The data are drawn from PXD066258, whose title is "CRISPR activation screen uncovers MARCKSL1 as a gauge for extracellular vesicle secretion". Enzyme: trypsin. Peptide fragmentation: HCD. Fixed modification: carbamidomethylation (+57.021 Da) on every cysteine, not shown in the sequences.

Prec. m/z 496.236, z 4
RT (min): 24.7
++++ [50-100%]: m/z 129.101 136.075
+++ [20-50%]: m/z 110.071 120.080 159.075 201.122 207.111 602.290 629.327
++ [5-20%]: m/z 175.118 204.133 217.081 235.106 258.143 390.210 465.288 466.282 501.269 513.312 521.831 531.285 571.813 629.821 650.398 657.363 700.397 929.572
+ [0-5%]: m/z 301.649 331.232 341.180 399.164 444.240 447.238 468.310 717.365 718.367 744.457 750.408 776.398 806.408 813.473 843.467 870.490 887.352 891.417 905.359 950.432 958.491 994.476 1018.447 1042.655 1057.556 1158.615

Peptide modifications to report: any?
None.

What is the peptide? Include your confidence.
- AYEDGCKTVDLKPDWGK | very strong

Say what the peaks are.
204.133: y2; 390.210: y3; 602.290: y5; 301.649: y5^2; 843.467: y7; 958.491: y8; 1057.556: y9; 1158.615: y10; 235.106: b2; 129.101: y1-H2O; 207.111: a2; 341.180: internal KPD; 399.164: internal PDW; 444.240: internal KTVD; 136.075: Imm-Y

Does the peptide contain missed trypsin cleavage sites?
Cleavage did not occur after K7; the total is 1.

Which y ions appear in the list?
y2, y3, y5, y7, y8, y9 and y10.